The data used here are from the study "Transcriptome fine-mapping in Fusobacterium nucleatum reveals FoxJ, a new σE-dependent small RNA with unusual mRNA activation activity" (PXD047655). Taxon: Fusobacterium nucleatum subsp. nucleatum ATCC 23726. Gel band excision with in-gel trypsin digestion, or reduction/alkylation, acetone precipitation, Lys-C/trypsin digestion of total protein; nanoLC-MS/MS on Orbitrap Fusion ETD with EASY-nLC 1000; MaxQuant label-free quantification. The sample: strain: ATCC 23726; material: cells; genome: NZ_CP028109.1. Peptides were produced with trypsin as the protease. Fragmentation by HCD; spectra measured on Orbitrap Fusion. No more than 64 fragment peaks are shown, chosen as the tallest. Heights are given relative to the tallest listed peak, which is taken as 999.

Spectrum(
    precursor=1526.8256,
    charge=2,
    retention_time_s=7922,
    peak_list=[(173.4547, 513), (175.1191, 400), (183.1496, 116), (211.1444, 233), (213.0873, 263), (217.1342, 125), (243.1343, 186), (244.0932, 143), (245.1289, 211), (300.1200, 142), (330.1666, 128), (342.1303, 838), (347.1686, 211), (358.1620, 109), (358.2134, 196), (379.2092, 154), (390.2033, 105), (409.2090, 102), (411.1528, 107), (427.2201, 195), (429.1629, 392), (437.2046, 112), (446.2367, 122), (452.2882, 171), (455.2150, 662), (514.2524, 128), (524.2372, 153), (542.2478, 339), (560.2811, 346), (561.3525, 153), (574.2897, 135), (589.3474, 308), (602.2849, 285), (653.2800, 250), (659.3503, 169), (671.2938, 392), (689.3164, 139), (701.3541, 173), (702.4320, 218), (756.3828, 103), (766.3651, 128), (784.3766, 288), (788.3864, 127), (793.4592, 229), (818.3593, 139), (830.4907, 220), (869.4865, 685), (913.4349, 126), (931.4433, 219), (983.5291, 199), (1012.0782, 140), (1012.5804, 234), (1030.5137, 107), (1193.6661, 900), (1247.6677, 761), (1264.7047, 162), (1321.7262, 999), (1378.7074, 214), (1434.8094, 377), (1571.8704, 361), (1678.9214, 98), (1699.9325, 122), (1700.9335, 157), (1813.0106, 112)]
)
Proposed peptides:
  LESPDEIFVPLLQHIGAPLNPLVNVGDR (tentative)
  LESPDEIFVPLLQHIGAPLNPIVNVGDR (tentative)
I/L variants: identical fragment masses.
Peak annotations (top candidate): 1321.7262 y13, 1193.6661 y11, 342.1303 int(PDE), 1247.6677 y12-NH3, 869.4865 y8, 455.2150 int(PDEI), 175.1191 y1, 429.1629 int(ESPD), 671.2938 b6, 1434.8094 y14, 1571.8704 y15, 560.2811 y5, 542.2478 b5, 589.3474 int(PLLQH), 784.3766 b7, 602.2849 int(PDEIF), 213.0873 int(PD), 653.2800 b6-H2O, 1012.5804 y19^2+ isotope, 211.1444 int(PL), 931.4433 b8, 702.4320 int(PLLQHI), 347.1686 y3, 983.5291 y9, 427.2201 b4, 243.1343 b2, 701.3541 int(PDEIFV), 452.2882 int(PLLQ), 659.3503 y6, 1264.7047 y12, 1700.9335 y16 isotope, 379.2092 int(LQH), 524.2372 b5-H2O, 300.1200 int(SPD), 1012.0782 y19^2+, 330.1666 b3, 766.3651 b7-H2O, 514.2524 a5, 913.4349 b8-H2O, 1699.9325 y16, 446.2367 y4, 183.1496 int(PL-CO), 1813.0106 y17, 358.1620 int(DEI), 1030.5137 b9, 390.2033 int(EIF), 756.3828 a7, 409.2090 b4-H2O